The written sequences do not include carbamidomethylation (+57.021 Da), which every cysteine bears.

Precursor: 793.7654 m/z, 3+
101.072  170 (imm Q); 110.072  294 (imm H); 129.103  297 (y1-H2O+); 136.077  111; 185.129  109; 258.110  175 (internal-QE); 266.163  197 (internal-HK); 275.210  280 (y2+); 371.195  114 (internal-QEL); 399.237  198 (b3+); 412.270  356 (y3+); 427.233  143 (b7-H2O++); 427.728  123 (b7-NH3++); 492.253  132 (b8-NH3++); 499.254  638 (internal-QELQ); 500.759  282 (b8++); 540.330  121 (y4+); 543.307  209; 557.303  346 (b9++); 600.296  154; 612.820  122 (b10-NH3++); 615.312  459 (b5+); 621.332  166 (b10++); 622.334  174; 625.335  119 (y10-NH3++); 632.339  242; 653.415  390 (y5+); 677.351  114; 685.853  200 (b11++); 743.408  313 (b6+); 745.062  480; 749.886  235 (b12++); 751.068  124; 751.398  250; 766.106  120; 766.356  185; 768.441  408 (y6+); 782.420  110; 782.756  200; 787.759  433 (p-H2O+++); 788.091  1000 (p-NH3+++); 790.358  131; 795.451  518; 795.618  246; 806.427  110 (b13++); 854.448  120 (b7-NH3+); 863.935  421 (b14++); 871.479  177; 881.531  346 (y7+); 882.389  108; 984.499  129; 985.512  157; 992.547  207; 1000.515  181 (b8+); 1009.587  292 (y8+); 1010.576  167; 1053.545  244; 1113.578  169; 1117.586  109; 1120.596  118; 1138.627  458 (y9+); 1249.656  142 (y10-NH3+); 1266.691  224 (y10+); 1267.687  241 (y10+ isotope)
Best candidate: RLESEKQELQEQLDLQHKK
Match probability: 0.99
Chemical formula: C101H171N31O35
Monoisotopic mass: 2378.2554 Da
Error: +8.0 ppm
Matched intensity: 67%
Cleavages seen: 13 of 18
Observed mass: 2378.274 Da
Order not shown by the fragments: R1-E3, S4-E5, Q7-E8

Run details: Sample from Homo sapiens. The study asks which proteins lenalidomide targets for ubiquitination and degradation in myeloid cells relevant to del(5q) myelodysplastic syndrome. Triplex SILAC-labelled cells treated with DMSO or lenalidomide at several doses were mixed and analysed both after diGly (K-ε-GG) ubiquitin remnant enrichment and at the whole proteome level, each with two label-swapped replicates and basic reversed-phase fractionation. The sample: extract: whole proteome; method: triplex SILAC (light/medium/heavy), basic reversed-phase fractionation, Q Exactive; silac mix: light DMSO, medium lenalidomide 1 uM, heavy lenalidomide 10 uM; fraction: 17. The digestion used trypsin. Spectra were acquired by HCD fragmentation.